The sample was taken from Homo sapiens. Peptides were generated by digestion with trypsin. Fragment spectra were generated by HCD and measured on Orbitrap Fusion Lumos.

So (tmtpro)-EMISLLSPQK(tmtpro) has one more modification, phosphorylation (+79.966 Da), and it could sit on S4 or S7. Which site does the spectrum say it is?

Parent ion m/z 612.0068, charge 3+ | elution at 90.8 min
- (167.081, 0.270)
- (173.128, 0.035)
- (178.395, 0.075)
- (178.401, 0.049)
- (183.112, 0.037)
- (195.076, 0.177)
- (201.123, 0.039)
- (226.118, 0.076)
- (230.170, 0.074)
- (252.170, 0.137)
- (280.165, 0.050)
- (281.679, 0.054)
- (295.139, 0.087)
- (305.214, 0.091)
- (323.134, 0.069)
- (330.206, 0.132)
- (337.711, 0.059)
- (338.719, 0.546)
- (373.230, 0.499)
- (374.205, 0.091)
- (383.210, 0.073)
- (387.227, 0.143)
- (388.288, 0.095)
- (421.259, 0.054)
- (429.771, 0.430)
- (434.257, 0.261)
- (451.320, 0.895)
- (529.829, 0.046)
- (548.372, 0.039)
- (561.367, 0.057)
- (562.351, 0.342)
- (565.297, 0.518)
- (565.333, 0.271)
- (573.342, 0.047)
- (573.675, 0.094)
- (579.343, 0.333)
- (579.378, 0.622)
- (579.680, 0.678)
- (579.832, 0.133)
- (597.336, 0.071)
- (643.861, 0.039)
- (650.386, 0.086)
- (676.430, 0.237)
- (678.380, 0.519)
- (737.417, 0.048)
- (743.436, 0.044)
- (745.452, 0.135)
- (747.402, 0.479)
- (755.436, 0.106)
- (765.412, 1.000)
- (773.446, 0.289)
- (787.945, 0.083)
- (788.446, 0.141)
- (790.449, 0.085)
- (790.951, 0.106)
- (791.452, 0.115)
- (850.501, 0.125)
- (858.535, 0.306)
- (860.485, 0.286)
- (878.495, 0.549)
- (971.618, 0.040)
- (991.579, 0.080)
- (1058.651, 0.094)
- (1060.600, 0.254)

The ion evidence from b4 at 765.412, b5 at 878.495 and b6 at 991.579 matches a modified S7 and not a modification on S4. Modification site S7, peptide (tmtpro)-EMISLLS(ph)PQK(tmtpro).

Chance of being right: 0.99
Peak identities: y1 (451.320) | y2 (579.378) | y3 (676.430) | y3²⁺ (338.719) | b1 (434.257) | b2 (565.297) | b3 (678.380) | b4 (765.412) | b5 (878.495) | b6 (991.579) | y2-H2O (561.367) | y2-NH3 (562.351) | y2-NH3²⁺ (281.679) | y3-NH3²⁺ (330.206) | y4-H3PO4 (745.452) | y4-H3PO4²⁺ (373.230) | y5-H3PO4 (858.535) | y5-H3PO4²⁺ (429.771) | y6-H3PO4 (971.618) | y7-H3PO4 (1058.651) | y7-H3PO4²⁺ (529.829) | b4-H2O (747.402) | b5-H2O (860.485) | b7-H3PO4 (1060.600) | a3 (650.386) | a4 (737.417) | a5 (850.501) | precursor-H3PO4³⁺ (579.343) | internal-IS-CO (173.128) | internal-IS-H2O (183.112) | internal-IS (201.123) | internal-PQ (226.118) | cleaved tag (305.214) | precursor-H3PO4³⁺ isotope (579.680)